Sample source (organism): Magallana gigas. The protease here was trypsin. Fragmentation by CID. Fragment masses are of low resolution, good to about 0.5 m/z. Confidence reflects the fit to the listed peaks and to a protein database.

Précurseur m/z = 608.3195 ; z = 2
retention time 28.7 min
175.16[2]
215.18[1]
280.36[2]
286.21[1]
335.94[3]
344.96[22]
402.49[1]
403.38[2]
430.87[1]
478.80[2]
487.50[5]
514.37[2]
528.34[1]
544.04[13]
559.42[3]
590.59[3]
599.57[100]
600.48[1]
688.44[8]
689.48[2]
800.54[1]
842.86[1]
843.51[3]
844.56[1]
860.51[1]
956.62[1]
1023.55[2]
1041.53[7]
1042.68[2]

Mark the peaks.
y1 at 175.16, a2 at 215.18, y5-18(2+) at 335.94, y5(2+) at 344.96, y8(2+) at 487.50, b5 at 528.34, y9(2+) at 544.04, y4 at 559.42, precursor-18(2+) at 599.57, y5 at 688.44, y5 M+1 at 689.48, y7-17 at 843.51, y7-17 M+1 at 844.56, b9-18 at 1023.55, b9 at 1041.53, b9 M+1 at 1042.68

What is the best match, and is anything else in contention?
EIIGDERVER
Probability: 99%

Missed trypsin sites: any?
1 left uncut: after R7.

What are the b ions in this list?
b5 and b9.

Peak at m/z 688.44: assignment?
Assignment for m/z 688.44: y5, i.e. the last 5 residues (ERVER), charge 1+.

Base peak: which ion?
The identity of the m/z 599.57 peak is precursor-18(2+): the whole peptide after loss of water.